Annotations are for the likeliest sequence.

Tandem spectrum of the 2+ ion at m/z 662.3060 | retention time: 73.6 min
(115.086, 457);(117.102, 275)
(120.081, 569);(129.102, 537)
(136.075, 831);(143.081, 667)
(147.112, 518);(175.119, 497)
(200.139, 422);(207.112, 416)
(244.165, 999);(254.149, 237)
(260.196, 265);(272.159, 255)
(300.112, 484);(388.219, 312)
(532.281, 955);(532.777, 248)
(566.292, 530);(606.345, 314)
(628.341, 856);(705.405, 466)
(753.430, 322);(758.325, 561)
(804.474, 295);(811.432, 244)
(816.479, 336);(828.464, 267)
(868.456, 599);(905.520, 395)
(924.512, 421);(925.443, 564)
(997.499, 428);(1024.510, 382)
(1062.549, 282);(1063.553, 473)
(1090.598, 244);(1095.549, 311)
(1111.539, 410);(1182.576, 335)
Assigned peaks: 175.119 (y1 +R) | 566.292 (y4 +EVY) | 925.443 (y7 +PFD) | 1024.510 (y8 +V) | 300.112 (b2 +C(+39.99)R) | 758.325 (b6) | 120.081 (imm(F)) | 136.075 (imm(Y))
First choice: C(+39.99)RVPFDEVYR (40%)

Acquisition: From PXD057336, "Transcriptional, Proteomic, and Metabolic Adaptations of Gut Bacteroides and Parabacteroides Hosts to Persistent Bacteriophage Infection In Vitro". Proteolytic enzyme: trypsin. Setup: Orbitrap Exploris 480, HCD.